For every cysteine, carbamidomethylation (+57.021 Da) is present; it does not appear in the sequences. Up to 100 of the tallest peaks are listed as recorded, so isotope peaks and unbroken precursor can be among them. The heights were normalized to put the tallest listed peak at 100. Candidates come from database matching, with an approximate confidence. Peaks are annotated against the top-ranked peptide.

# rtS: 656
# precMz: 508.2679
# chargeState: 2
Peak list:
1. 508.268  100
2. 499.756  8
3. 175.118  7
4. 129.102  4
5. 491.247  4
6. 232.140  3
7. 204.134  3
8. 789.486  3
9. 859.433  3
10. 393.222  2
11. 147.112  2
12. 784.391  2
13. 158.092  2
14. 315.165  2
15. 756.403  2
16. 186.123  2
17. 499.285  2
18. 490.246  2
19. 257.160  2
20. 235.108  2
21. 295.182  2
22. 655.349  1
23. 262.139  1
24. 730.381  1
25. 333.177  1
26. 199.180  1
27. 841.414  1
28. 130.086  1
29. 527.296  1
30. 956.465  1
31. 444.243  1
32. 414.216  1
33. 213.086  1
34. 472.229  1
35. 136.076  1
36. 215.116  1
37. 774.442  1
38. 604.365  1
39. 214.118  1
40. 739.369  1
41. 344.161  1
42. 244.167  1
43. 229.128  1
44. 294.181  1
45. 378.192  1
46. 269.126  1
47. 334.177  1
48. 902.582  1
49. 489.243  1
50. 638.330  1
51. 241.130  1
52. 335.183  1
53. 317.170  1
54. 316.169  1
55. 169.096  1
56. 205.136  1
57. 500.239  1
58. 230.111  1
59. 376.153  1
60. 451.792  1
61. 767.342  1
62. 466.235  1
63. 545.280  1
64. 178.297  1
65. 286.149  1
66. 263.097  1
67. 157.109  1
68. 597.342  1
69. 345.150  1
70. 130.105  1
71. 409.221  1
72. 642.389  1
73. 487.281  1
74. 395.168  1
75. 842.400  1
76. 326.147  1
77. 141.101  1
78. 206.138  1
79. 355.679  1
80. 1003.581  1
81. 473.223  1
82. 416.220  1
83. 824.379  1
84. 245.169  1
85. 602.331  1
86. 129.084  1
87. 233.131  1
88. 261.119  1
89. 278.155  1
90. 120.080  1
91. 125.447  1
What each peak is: 157.109 y1-H2O, 158.092 y1-NH3, 175.118 y1, 215.116 y2-NH3, 232.140 y2, 269.126 b2-NH3, 286.149 b2, 344.161 y3-NH3, 414.216 b3, 489.243 y4, 499.756 precursor-NH3 2+, 508.268 precursor 2+, 527.296 b4, 602.331 y5, 638.330 b5-NH3, 655.349 b5, 730.381 y6, 756.403 a6, 784.391 b6, 824.379 b7-NH3, 841.414 b7, 842.400 y7-NH3, 859.433 y7
Call: REQIQEGR, probability 99%
Chemical formula: C40H70N16O15
Calculated monoisotopic mass: 1014.5207 Da
Mass error: +0.6 ppm
Bond coverage: 7 of 7
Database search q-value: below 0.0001
Stretches of unproven order: none

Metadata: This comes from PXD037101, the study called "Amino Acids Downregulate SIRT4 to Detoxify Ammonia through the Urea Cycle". Origin (species): Mus musculus. FASP digestion with trypsin, immunoaffinity enrichment of carbamyl-lysine peptides with a pan-anti-carbamyl lysine antibody, desalting; nanoLC C18 reversed-phase on an Orbitrap Fusion Lumos, data-dependent acquisition with HCD fragmentation. Recorded for this sample: material: liver; extract: carbamyl-lysine peptide immunoenrichment. Digestion was done with trypsin. The peptide ions were fragmented by HCD; the mass spectrometer was Orbitrap Fusion Lumos.